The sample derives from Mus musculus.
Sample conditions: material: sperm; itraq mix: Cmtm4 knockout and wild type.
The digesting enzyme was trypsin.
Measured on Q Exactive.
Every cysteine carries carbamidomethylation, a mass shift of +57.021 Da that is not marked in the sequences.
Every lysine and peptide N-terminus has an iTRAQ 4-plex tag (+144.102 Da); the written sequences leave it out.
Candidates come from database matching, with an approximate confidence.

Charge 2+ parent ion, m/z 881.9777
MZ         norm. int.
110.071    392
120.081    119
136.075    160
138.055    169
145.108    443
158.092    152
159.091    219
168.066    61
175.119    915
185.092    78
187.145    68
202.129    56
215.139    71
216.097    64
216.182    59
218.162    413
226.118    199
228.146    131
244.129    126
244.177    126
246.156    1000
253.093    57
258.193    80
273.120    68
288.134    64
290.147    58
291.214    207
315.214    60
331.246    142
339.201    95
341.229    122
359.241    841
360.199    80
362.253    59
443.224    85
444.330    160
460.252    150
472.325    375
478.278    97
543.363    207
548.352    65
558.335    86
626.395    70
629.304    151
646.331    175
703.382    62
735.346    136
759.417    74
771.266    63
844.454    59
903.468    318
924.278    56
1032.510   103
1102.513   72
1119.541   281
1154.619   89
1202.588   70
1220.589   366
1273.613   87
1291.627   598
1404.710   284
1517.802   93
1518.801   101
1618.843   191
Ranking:
1. TIIATSEGSLWGLDR, probability 99%
PTMs: only the fixed ones
Chemical formula: C75[13C]3H127N20[15N]O25
Calculated mass: 1761.9383 Da
Bonds covered: 12 of 14
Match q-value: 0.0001
Organism: Mus musculus
Neutral mass: 1761.941 Da
Peptide ends: one end was not made by the enzyme
Order not fixed by the main ion series: G8-S9, G12-L13
Peak labels:
m/z 145.108: whole tag
m/z 158.092: y1-NH3
m/z 159.091: imm W
m/z 175.119: y1
m/z 218.162: a1
m/z 246.156: b1
m/z 273.120: y2-NH3
m/z 290.147: y2
m/z 331.246: a2
m/z 341.229: b2-H2O
m/z 359.241: b2
m/z 443.224: y4-NH3
m/z 444.330: a3
m/z 460.252: y4
m/z 472.325: b3
m/z 543.363: b4
m/z 626.395: b5-H2O
m/z 629.304: y5-NH3
m/z 646.331: y5
m/z 759.417: y6
m/z 903.468: y8
m/z 1032.510: y9
m/z 1102.513: y10-NH3
m/z 1119.541: y10
m/z 1202.588: y11-H2O
m/z 1220.589: y11
m/z 1273.613: y12-H2O
m/z 1291.627: y12
m/z 1404.710: y13
m/z 1517.802: y14
m/z 1518.801: y14 M+1